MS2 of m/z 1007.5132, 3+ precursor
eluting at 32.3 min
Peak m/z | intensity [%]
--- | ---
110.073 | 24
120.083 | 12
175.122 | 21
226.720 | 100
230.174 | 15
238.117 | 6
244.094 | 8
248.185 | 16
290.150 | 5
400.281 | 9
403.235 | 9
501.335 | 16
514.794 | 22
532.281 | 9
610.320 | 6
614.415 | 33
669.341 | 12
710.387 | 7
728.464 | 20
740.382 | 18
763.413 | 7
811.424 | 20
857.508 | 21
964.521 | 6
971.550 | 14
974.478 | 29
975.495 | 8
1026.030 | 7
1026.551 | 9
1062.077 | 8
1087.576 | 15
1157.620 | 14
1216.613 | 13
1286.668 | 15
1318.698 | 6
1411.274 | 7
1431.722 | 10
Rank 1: (tmt)-GITINENGEEVGFNTEIYAAHEIDR - almost certain
Modified residues: a TMT 6/10/11-plex tag on the N-terminus
Theoretical neutral mass: 3019.4726 Da
Precursor mass error: +14.9 ppm
Explained intensity: 64%
Backbone bonds with an ion: 19 of 24
Residues whose order the peaks leave open: G1-I2, G8-E9, V11-F13, N14-T15
Explained peaks:
175.122	y1
290.150	y2
403.235	y3
532.281	y4
669.341	y5
740.382	y6
811.424	y7
974.478	y8
1087.576	y9
1216.613	y10
1431.722	y12
400.281	b2
501.335	b3
614.415	b4
728.464	b5
857.508	b6
971.550	b7
1157.620	b9
1286.668	b10
244.094	int. NE
110.073	Imm-H
120.083	Imm-F
230.174	intact tag
975.495	y8 13C

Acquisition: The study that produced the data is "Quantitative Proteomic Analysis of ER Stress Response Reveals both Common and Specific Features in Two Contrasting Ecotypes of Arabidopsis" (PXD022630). Organism(s): Arabidopsis thaliana. Conditions of this sample: material: whole seedlings. Digestion protease: trypsin. Spectra were acquired by HCD fragmentation; the instrument was Q Exactive.